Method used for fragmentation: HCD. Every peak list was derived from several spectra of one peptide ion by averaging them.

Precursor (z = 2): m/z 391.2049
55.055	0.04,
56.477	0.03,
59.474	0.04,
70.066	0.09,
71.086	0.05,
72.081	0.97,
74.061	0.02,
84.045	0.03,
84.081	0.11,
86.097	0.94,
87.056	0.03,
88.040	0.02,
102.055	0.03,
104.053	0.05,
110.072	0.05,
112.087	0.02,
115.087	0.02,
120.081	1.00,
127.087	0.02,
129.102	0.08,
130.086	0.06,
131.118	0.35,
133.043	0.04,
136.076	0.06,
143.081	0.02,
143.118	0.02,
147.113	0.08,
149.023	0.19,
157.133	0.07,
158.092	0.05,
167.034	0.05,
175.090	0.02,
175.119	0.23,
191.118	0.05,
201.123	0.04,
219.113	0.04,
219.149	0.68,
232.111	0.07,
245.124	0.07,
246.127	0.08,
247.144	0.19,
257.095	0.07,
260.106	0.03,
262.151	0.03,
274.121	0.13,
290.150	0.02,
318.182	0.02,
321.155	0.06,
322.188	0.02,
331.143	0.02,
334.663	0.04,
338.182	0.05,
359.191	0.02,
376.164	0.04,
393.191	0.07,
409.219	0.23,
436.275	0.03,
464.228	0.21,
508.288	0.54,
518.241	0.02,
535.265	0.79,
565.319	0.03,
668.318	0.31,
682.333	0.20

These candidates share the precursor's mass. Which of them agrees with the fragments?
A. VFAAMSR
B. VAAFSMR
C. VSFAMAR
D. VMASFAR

A: VFAAMSR.

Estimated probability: 0.99
Assigned peaks: Imm-V 72.081, Imm-M 104.053, Imm-R-NH3 112.087, int(AA-CO) 115.087, Imm-F 120.081, int(AA) 143.081, y1-NH3 158.092, y1 175.119, int(FA-CO) 191.118, int(FA) 219.113, a2 219.149, y2-NH3 245.124, b2 247.144, y2 262.151, int(AAM) 274.121, int(FAA) 290.150, b3 318.182, y3-NH3 376.164, y3 393.191, y4 464.228, y5-NH3 518.241, y5 535.265, y6 682.333